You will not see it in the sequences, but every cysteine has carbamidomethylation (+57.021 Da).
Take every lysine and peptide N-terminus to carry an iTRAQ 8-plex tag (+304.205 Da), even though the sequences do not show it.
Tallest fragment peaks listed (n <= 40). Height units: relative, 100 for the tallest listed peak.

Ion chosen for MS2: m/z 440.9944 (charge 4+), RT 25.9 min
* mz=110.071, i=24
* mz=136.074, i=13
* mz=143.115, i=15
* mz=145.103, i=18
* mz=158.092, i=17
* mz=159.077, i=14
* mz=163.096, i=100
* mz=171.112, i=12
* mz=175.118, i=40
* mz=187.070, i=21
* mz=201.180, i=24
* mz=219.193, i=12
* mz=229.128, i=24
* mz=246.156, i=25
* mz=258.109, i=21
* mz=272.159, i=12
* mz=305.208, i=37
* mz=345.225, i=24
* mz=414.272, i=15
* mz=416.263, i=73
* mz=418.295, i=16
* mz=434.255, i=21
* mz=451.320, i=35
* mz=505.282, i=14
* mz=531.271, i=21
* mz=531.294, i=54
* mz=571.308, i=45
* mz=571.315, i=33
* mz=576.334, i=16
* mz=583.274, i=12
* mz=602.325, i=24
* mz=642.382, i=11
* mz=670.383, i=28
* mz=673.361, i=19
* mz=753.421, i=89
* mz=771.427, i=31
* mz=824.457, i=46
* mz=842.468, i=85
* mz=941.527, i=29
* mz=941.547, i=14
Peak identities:
mz,ion
175.118,y(1)
246.156,y(2)
345.225,y(3)
416.263,y(4)
531.294,y(5)
602.325,y(6)
673.361,y(7)
571.315,b(2)
670.383,b(3)
771.427,b(4)
842.468,b(5)
941.527,b(6)
158.092,y(1)-NH3
229.128,y(2)-NH3
753.421,b(4)-H2O
824.457,b(5)-H2O
414.272,a(1)
642.382,a(3)
159.077,int AD-CO
171.112,int AV
187.070,int AD
258.109,int AAD
272.159,int VTA
110.071,Imm-H
Possible peptides: {"HEVTAVFAADAVAR": "near certain"}
Elemental formula: C71[13C]7H125N22[15N]O23
Error: -2.2 ppm
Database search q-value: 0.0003
Protein match: 2-hydroxyacyl-CoA lyase 2 (ILVBL, A0ABI7ZVR3)
Precursor neutral mass: 1759.948 Da
Residues whose order the peaks leave open: H1-E2

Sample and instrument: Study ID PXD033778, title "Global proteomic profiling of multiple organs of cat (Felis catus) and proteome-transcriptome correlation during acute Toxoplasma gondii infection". Sample: Felis catus. Experimental condition: time: 7 days post-infection. For digestion, trypsin was used. Which instrument? TripleTOF 5600.